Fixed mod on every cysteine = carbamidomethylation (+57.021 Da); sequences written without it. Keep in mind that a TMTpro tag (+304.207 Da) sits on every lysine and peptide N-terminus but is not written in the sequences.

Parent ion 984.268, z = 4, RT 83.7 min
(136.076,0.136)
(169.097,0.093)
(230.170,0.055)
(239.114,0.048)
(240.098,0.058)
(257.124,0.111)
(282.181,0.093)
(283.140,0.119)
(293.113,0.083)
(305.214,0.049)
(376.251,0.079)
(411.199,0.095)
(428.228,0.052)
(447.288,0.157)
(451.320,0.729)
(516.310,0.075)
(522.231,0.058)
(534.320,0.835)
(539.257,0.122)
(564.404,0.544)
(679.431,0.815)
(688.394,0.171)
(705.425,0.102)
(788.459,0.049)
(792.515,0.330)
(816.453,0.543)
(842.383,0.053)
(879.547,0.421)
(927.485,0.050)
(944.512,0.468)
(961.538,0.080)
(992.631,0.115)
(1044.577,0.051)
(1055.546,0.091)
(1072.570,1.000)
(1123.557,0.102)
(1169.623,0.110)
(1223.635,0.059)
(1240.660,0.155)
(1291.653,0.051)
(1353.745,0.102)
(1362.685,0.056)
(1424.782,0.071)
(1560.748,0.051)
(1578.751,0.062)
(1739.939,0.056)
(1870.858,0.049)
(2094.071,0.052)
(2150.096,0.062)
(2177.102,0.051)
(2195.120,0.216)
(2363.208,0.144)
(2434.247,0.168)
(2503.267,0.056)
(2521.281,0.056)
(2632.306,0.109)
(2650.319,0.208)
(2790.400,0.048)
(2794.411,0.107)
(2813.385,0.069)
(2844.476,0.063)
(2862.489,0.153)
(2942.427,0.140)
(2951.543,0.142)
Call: AASPGQQQPALATALCSHTPAASEYELSLDLK
Conf.: 0.99
PTMs: only the fixed ones | Explained intensity: 89% | Precursor neutral mass: 3933.043 Da
Peak annotations:
y1 451.320
y2 564.404
y3 679.431
y4 792.515
y5 879.547
y6 992.631
y13 1739.939
y24 2862.489
b1 376.251
b2 447.288
b3 534.320
b5 688.394
b6 816.453
b7 944.512
b8 1072.570
b9 1169.623
b10 1240.660
b11 1353.745
b12 1424.782
b18 2094.071
b19 2195.120
b21 2363.208
b22 2434.247
b23 2521.281
b24 2650.319
b25 2813.385
b26 2942.427
y24-H2O 2844.476
b3-H2O 516.310
b7-NH3 927.485
b8-NH3 1055.546
b10-NH3 1223.635
b19-H2O 2177.102
b23-H2O 2503.267
b24-H2O 2632.306
a6 788.459
a8 1044.577
internal PA 169.097
internal HT 239.114
internal QQ 257.124
internal PAL 282.181
internal PGQ 283.140
internal EY 293.113
internal PGQQ 411.199
internal PGQQQ 539.257
Imm-Y 136.076
intact tag 305.214

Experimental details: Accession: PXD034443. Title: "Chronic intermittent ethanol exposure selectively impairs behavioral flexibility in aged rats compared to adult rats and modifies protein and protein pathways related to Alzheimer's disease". Organism(s): Rattus norvegicus. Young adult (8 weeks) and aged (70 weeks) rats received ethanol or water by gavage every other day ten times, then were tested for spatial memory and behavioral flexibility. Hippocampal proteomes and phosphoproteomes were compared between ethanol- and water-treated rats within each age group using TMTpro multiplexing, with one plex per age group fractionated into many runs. Recorded for this sample: material: hippocampus; time: young adult (8 weeks old at start); tmt mix: ethanol gavage and water gavage rats; fraction: 24. Enzyme: trypsin. Spectra were acquired on Q Exactive HF.